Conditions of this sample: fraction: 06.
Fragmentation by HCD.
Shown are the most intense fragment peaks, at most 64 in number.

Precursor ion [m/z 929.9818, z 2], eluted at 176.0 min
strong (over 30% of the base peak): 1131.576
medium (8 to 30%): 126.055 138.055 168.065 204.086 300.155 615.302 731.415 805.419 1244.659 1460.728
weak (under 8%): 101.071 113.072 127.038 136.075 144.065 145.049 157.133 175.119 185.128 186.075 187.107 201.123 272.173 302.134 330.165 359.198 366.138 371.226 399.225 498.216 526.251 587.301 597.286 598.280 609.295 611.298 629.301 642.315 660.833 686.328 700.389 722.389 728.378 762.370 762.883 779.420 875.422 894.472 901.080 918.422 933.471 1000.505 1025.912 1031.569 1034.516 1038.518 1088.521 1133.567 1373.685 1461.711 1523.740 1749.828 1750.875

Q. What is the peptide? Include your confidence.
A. ALDVSELPTQPVYSSPR
Chance of being right: 0.99
Could also be: none

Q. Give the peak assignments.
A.
y1+: 175.119
y2+: 272.173
y3+: 359.198
y5+: 609.295
y7+: 805.419
y8+: 933.471
y9+: 1034.516
y10+: 1131.576
y11+: 1244.659
y12+: 1373.685
y13+: 1460.728
y16++: 894.472
b2+: 185.128
b3+: 300.155
b4+: 399.225
b6+: 615.302
b7+: 728.378
b6-H2O+: 597.286
b11-H2O+: 1133.567
a2+: 157.133
a4+: 371.226
a6+: 587.301
a7+: 700.389
internal-VS: 187.107
internal-DVS: 302.134
internal-SEL: 330.165
immonium Q: 101.071
immonium Y: 136.075

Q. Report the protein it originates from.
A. Rab-3A-interacting protein (RAB3IP, Q96QF0), residues 73 to 89.

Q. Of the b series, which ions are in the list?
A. b2, b3, b4, b6 and b7.

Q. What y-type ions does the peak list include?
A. y1, y2, y3, y5, y7, y8, y9, y10, y11, y12, y13 and y16.